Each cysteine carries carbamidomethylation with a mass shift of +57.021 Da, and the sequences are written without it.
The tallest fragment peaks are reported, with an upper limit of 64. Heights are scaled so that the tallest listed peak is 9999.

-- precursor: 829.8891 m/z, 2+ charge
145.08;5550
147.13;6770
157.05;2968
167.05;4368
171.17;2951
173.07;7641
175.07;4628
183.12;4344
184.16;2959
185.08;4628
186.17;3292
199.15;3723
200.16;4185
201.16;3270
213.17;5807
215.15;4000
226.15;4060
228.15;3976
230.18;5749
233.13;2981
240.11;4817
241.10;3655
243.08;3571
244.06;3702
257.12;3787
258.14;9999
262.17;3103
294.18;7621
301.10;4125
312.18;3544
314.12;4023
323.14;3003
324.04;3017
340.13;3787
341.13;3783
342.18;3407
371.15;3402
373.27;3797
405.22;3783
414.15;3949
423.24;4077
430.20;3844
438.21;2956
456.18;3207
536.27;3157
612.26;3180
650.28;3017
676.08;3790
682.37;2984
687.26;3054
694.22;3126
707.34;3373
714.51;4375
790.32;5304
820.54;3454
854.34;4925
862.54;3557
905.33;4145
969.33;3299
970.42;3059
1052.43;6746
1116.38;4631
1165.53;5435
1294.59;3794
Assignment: TAQELFDM[Oxidation]GNLEFK
Confidence: secure
Lower-ranked matches: none close
Modifications: oxidation on M8
Molecular formula: C73H111N17O25S
Monoisotopic mass: 1657.7658 Da
Bond coverage: 12 of 13
Precursor neutral mass: 1657.764 Da
Fragment assignments:
145.08;5550 <a2+>
147.13;6770 <y1+>
157.05;2968 <?>
167.05;4368 <?>
171.17;2951 <?>
173.07;7641 <b2+>
175.07;4628 <?>
183.12;4344 <?>
184.16;2959 <?>
185.08;4628 <?>
186.17;3292 <?>
199.15;3723 <?>
200.16;4185 <?>
201.16;3270 <?>
213.17;5807 <?>
215.15;4000 <?>
226.15;4060 <?>
228.15;3976 <?>
230.18;5749 <?>
233.13;2981 <?>
240.11;4817 <?>
241.10;3655 <?>
243.08;3571 <?>
244.06;3702 <?>
257.12;3787 <?>
258.14;9999 <?>
262.17;3103 <?>
294.18;7621 <y2+>
301.10;4125 <b3+>
312.18;3544 <?>
314.12;4023 <?>
323.14;3003 <?>
324.04;3017 <?>
340.13;3787 <?>
341.13;3783 <?>
342.18;3407 <?>
371.15;3402 <?>
373.27;3797 <?>
405.22;3783 <?>
414.15;3949 <?>
423.24;4077 <y3+>
430.20;3844 <b4+>
438.21;2956 <?>
456.18;3207 <?>
536.27;3157 <y4+>
612.26;3180 <?>
650.28;3017 <y5+>
676.08;3790 <?>
682.37;2984 <?>
687.26;3054 <?>
694.22;3126 <?>
707.34;3373 <y6+>
714.51;4375 <?>
790.32;5304 <?>
820.54;3454 <?>
854.34;4925 <y7+>
862.54;3557 <?>
905.33;4145 <?>
969.33;3299 <y8+>
970.42;3059 <?>
1052.43;6746 <?>
1116.38;4631 <y9+>
1165.53;5435 <?>
1294.59;3794 <?>

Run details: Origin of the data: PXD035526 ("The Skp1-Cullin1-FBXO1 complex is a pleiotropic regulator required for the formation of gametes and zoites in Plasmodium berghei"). Sample species: Plasmodium berghei anka. Sample conditions: strain: ANKA; extract: anti-HA co-immunoprecipitation. The fragment scans are low resolution (about ±0.5 m/z).